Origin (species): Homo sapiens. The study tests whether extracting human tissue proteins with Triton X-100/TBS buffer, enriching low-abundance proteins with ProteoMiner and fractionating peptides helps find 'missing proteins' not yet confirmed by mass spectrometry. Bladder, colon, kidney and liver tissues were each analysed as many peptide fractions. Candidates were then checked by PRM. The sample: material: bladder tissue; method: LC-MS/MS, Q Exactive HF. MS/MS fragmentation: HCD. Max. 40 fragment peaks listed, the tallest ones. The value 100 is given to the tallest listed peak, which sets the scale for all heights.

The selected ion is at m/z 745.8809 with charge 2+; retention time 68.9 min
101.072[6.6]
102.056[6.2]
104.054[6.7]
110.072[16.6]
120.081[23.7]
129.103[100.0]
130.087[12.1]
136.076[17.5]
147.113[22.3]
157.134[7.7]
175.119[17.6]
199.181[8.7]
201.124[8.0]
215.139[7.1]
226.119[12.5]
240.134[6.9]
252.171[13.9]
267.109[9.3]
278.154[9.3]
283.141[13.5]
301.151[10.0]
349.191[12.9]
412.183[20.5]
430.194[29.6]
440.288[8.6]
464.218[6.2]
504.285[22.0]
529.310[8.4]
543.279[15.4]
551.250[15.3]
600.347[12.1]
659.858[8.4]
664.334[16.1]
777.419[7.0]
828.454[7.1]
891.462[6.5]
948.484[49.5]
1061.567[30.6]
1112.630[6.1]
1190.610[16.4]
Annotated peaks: 147.113 (y1 +K), 278.154 (y2 +M), 349.191 (y3 +A), 464.218 (y4 +D), 551.250 (y5 +S), 664.334 (y6 +I), 777.419 (y7 +I), 891.462 (y8 +N), 948.484 (y9 +G), 1061.567 (y10 +I), 1190.610 (y11 +E), 659.858 (y12^2+ +K), 301.151 (b3 +GDK), 430.194 (b4 +E), 543.279 (b5 +I), 129.103 (y1-18), 130.087 (y1-17), 283.141 (b3-18), 412.183 (b4-18), 201.124 (int. IS), 102.056 (imm E), 104.054 (imm M)
Assignment: GDKEIGNIISDAMK - 99%
Modified residues: none
Calculated mass: 1489.7446 Da
Protein: 60 kDa heat shock protein, mitochondrial (HSPD1, P10809)
Location: 178-191
Species: Homo sapiens
Order not shown by the fragments: G1-D2